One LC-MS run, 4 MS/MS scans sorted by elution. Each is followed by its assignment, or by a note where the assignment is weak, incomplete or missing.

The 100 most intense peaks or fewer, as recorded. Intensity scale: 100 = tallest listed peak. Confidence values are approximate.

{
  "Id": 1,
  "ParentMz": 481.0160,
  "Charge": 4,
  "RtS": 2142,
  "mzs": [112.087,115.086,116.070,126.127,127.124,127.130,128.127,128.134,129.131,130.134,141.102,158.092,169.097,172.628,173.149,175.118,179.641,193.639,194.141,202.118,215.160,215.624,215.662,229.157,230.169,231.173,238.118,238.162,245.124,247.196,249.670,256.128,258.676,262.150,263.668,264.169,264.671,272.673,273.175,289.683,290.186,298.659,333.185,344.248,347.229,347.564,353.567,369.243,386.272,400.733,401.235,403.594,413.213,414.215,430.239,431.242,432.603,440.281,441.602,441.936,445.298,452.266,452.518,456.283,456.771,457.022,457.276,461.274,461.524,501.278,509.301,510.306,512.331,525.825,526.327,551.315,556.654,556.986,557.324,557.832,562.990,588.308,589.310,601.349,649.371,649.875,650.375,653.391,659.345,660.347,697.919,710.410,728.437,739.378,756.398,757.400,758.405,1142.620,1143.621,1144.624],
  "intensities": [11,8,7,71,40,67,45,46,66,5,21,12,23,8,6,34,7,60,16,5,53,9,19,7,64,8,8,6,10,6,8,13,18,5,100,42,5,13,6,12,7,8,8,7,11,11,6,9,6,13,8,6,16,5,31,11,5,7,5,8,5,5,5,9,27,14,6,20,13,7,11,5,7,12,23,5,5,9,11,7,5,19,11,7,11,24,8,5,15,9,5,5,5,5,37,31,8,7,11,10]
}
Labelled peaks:
* 175.118 = y1 +R
* 262.150 = y2 +S
* 333.185 = y3 +A
* 430.239 = y4 +P
* 215.624 = y4++
* 501.278 = y5 +A
* 588.308 = y6 +S
* 659.345 = y7 +A
* 756.398 = y8 +P
* 649.371 = y11++ +PSK[TMT6plex]
* 386.272 = b1 +[TMT6plex]-R
* 193.639 = b1++
* 229.157 = b2++ +A
* 158.092 = y1-NH3
* 245.124 = y2-NH3
* 413.213 = y4-NH3
* 739.378 = y8-NH3
* 440.281 = b2-NH3
* 526.327 = b3-H3PO4
* 263.668 = b3-H3PO4++
* 710.410 = b5-H3PO4
* 238.118 = internal PAS-H2O
* 256.128 = internal PAS
* 112.087 = immonium R-NH3
* 230.169 = whole tag
* 126.127 = reporter ion
* 127.124 = reporter ion
* 127.130 = reporter ion
* 128.127 = reporter ion
* 128.134 = reporter ion
* 129.131 = reporter ion
* 130.134 = reporter ion
* 194.141 = b1++ 13C
* 231.173 = whole tag 13C
* 264.169 = b3-H3PO4++ 13C
* 264.671 = b3-H3PO4++ 13C2
* 414.215 = y4-NH3 13C
* 431.242 = y4 13C
* 589.310 = y6 13C
* 660.347 = y7 13C
* 757.400 = y8 13C
* 758.405 = y8 13C2
Match: [TMT6plex]-RAS[Phospho]PSK[TMT6plex]PASAPASR
Confidence in the match: 99%
Organism: Homo sapiens; Observed mass: 1920.035 Da

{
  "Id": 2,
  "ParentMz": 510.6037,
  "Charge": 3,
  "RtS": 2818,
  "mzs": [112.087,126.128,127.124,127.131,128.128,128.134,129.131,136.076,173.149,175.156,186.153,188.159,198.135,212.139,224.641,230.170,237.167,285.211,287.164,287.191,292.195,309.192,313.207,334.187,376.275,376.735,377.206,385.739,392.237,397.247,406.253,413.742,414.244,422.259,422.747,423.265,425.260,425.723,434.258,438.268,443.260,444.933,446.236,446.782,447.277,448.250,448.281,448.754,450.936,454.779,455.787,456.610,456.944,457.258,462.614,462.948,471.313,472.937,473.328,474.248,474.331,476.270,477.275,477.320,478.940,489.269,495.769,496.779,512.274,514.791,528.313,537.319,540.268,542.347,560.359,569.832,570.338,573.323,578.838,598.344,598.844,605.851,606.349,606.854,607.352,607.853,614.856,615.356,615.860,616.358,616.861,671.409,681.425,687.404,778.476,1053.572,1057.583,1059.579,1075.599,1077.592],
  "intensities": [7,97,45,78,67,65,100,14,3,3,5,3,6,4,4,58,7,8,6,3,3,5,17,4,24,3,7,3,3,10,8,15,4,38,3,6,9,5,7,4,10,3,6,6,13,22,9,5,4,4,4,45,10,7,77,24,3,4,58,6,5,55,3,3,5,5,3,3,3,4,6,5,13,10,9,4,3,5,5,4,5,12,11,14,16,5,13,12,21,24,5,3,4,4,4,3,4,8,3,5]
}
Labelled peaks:
* 376.275 = y1 +K[TMT6plex]
* 473.328 = y2 +P
* 237.167 = y2++
* 495.769 = y6++
* 377.206 = b1 +[TMT6plex]-M[Oxidation]
* 540.268 = b2 +Y
* 542.347 = y3-H3PO4
* 446.782 = y6-H3PO4++
* 528.313 = y7-H3PO4++
* 476.270 = b2-CH4SO
* 573.323 = b3-CH4SO
* 512.274 = a2
* 489.269 = precursor-CH4SO+++
* 112.087 = immonium R-NH3
* 136.076 = immonium Y
* 230.170 = whole tag
* 126.128 = reporter ion
* 127.124 = reporter ion
* 127.131 = reporter ion
* 128.128 = reporter ion
* 128.134 = reporter ion
* 129.131 = reporter ion
* 474.331 = y2 13C
* 477.275 = b2-CH4SO 13C
Match: [TMT6plex]-M[Oxidation]YPPRS[Phospho]PK[TMT6plex]
Confidence in the match: 99%
Organism: Homo sapiens; Observed mass: 1528.789 Da

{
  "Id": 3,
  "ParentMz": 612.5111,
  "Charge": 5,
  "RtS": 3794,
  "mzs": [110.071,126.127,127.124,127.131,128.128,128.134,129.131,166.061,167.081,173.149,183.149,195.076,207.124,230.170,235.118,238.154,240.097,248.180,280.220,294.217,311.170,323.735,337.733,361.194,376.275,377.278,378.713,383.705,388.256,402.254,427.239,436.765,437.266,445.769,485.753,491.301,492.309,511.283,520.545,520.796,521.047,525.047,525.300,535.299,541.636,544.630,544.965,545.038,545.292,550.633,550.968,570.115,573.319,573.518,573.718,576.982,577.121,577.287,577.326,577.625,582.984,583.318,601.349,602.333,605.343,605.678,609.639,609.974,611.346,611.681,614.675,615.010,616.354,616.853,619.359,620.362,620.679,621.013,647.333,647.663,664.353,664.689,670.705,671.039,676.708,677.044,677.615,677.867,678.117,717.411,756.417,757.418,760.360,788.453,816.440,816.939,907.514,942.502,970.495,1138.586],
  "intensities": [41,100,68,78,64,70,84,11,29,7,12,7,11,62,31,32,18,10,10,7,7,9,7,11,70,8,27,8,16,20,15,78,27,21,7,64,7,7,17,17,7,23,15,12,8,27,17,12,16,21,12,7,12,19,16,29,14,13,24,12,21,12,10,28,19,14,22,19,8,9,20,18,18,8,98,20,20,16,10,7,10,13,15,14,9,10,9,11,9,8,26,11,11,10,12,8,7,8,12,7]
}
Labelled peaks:
* 376.275 = y1 +K[TMT6plex]
* 491.301 = y2 +D
* 619.359 = y3 +Q
* 756.417 = y4 +H
* 378.713 = y4++
* 427.239 = y5++ +P
* 294.217 = b1++ +[TMT6plex]-K[TMT6plex]
* 337.733 = b2++ +S
* 402.254 = b3++ +E
* 970.495 = b4 +S[Phospho]
* 485.753 = b4++
* 577.287 = b10+++
* 609.639 = b11+++ +P
* 647.333 = b12+++ +L
* 601.349 = y3-H2O
* 602.333 = y3-NH3
* 511.283 = y7-H3PO4++
* 616.354 = y9-H3PO4++
* 436.765 = b4-H3PO4++
* 816.440 = b10-H3PO4++
* 942.502 = a4
* 207.124 = internal PH-CO
* 235.118 = internal PH
* 760.360 = internal PFRETE
* 110.071 = immonium H
* 230.170 = whole tag
* 126.127 = reporter ion
* 127.124 = reporter ion
* 127.131 = reporter ion
* 128.128 = reporter ion
* 128.134 = reporter ion
* 129.131 = reporter ion
* 377.278 = y1 13C
* 437.266 = b4-H3PO4++ 13C
* 492.309 = y2 13C
* 577.625 = b10+++ 13C
* 609.974 = b11+++ 13C
* 616.853 = y9-H3PO4++ 13C
* 620.362 = y3 13C
* 647.663 = b12+++ 13C
* 757.418 = y4 13C
* 816.939 = b10-H3PO4++ 13C
Match: [TMT6plex]-K[TMT6plex]SES[Phospho]PFRETEPLVS[Phospho]PHQDK[TMT6plex]
Confidence in the match: 95%
Organism: Homo sapiens; Observed mass: 3057.519 Da

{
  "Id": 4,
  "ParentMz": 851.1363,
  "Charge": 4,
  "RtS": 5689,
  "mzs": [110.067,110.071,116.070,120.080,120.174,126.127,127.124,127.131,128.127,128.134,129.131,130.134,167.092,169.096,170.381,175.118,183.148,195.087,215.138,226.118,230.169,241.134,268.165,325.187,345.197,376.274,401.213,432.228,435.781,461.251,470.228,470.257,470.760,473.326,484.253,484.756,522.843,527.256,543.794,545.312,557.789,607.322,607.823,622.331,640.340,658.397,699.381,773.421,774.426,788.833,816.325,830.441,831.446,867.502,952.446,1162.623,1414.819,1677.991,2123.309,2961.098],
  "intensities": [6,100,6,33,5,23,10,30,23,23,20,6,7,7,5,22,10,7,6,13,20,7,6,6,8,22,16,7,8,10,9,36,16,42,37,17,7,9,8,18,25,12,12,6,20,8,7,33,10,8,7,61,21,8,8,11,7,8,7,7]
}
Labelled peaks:
* 175.118 = y1 +R
* 401.213 = y3 +PE
* 345.197 = b1 +[TMT6plex]-D
* 432.228 = b2 +S
* 545.312 = b3 +L
* 658.397 = b4 +L
* 773.421 = b5 +D
* 830.441 = b6 +G
* 484.253 = b7++ +H
* 557.789 = b8++ +F
* 607.322 = b9++ +V
* 699.381 = b11++ +LA
* 527.256 = y5-H3PO4
* 640.340 = y6-H3PO4
* 167.092 = internal GH-CO
* 195.087 = internal GH
* 215.138 = internal TL
* 110.071 = immonium H
* 120.080 = immonium F
* 230.169 = whole tag
* 126.127 = reporter ion
* 127.124 = reporter ion
* 127.131 = reporter ion
* 128.127 = reporter ion
* 128.134 = reporter ion
* 129.131 = reporter ion
* 130.134 = reporter ion
* 484.756 = b7++ 13C
* 607.823 = b9++ 13C
* 774.426 = b5 13C
* 831.446 = b6 13C
Match: [TMT6plex]-DSLLDGHFVLATLSDTDSHS[Phospho]QDLGS[Phospho]PER
Confidence in the match: 35%
Could also be: [TMT6plex]-DSLLDGHFVLATLSDTDS[Phospho]HSQDLGS[Phospho]PER, probability 20%; [TMT6plex]-DSLLDGHFVLATLS[Phospho]DTDSHSQDLGS[Phospho]PER, probability 20%; [TMT6plex]-DSLLDGHFVLATLSDT[Phospho]DSHSQDLGS[Phospho]PER, probability 10%
Organism: Homo sapiens; Observed mass: 3400.516 Da

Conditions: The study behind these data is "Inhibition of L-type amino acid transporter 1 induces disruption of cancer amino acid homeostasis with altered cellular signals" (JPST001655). The sample was prepared from Homo sapiens. Phosphoproteomics of three human biliary tract cancer cell lines treated briefly with the LAT1 inhibitor JPH203 versus untreated controls. Cells were treated for 15 or 30 minutes to find immediate phosphorylation signaling changes. The sample: material: biliary tract cancer cells; strain: KKU-100; time: 15 min; extract: Fe(III)-IMAC phosphopeptide enrichment. The digestion used trypsin. Recorded on Q Exactive.